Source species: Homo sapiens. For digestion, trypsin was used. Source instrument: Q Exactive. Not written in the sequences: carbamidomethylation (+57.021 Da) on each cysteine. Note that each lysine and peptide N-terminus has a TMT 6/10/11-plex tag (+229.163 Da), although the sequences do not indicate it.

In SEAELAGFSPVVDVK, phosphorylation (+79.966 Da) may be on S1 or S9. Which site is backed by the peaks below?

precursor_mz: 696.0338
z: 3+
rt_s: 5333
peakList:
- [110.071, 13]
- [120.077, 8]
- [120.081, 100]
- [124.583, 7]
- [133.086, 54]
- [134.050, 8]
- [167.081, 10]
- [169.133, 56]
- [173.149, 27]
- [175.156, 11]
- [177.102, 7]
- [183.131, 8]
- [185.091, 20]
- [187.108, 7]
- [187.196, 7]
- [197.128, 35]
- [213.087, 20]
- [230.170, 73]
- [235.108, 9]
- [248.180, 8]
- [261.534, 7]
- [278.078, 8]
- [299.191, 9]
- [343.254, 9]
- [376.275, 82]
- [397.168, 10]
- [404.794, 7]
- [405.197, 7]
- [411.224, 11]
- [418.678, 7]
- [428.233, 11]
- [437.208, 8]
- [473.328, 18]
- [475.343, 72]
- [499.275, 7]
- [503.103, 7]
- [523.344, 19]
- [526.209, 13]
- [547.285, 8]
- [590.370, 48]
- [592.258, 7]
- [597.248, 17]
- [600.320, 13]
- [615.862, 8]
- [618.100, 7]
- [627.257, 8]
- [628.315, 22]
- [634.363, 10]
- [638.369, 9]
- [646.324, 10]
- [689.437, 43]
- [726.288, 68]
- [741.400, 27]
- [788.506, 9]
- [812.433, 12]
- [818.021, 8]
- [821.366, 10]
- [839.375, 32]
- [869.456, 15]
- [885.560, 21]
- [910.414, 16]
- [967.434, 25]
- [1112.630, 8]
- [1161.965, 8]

S1 is the modified position, so the peptide reads S[Phospho]EAELAGFSPVVDVK. The ion evidence from b4 at 726.288, b5 at 839.375 and b7 at 967.434 matches a modified S1 and not a modification on S9.

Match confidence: very high, 99%
Assigned peaks:
376.275  y1
475.343  y2
590.370  y3
689.437  y4
788.506  y5
885.560  y6
397.168  b1
526.209  b2
597.248  b3
726.288  b4
839.375  b5
910.414  b6
967.434  b7
428.233  b2-H3PO4
499.275  b3-H3PO4
628.315  b4-H3PO4
741.400  b5-H3PO4
821.366  b5-H2O
812.433  b6-H3PO4
869.456  b7-H3PO4
167.081  int SP-H2O
169.133  int PV-CO
185.091  int SP
197.128  int PV
235.108  int FS
411.224  int PVVD
120.081  immonium F
230.170  whole tag